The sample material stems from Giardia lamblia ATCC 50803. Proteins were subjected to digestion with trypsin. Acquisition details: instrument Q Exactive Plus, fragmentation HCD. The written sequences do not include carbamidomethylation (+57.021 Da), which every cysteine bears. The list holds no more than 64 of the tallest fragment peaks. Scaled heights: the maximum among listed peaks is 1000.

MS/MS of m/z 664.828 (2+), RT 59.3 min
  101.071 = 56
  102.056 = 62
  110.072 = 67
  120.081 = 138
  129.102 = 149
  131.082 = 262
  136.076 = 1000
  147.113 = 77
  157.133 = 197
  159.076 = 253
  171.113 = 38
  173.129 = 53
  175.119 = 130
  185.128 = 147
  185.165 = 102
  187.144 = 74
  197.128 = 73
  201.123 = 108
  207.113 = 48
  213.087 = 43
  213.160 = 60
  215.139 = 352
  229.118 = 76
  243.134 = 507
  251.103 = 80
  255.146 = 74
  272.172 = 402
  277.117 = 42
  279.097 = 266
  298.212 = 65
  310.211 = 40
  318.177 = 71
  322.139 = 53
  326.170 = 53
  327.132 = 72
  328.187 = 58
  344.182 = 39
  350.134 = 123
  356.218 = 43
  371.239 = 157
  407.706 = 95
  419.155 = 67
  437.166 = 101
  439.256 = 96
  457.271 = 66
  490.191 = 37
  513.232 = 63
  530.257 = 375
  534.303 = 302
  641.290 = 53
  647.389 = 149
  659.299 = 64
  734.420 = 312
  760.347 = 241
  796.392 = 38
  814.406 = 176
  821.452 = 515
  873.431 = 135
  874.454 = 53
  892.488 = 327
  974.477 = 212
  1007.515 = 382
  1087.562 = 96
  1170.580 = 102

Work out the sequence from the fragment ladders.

At charge 2+, a precursor m/z of 664.828 gives a neutral mass of 1327.641 Da.

Here is the y series, read from the C-terminus and starting from water plus a proton (19.018):
y1 175.119: +156.101 = R
y2 272.172: +97.053 = P
y3 371.239: +99.067 = V
y4 534.303: +163.064 = Y
y5 647.389: +113.086 = L/I
y6 734.420: +87.031 = S
y7 821.452: +87.032 = S
y8 892.488: +71.036 = A
y9 1007.515: +115.027 = D
y10 1170.580: +163.065 = Y
Intact peptide (MH+) less the final y ion: 158.07 = a gap that could be A + S, or G + T

b ions read from the N-terminal end; the starting point is a proton (1.007):
b2 159.076: +158.069 = a gap that could be A + S, or G + T
b3 322.139: +163.063 = Y
b4 437.166: +115.027 = D

The steps fix <158.069>YDASSLYVPR, where a mass stands for residues that they leave open. L stands for leucine or isoleucine, which have the same mass.

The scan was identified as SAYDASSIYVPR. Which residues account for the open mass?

SA weighs 158.069, for the gap of 158.069.
Calculated mass 1327.641 Da; observed 1327.641 Da.

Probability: 99%
Interpreted peaks: y1 = 175.119, y2 = 272.172, y3 = 371.239, y4 = 534.303, y5 = 647.389, y6 = 734.420, y7 = 821.452, y8 = 892.488, y9 = 1007.515, y10 = 1170.580, b2 = 159.076, b3 = 322.139, b4 = 437.166, y2-NH3 = 255.146, b4-H2O = 419.155, b5-H2O = 490.191, a2 = 131.082, internal SI-CO = 173.129, internal VP = 197.128, internal SI = 201.123, internal YD-CO = 251.103, internal YD = 279.097, internal AYD = 350.134, imm. Y = 136.076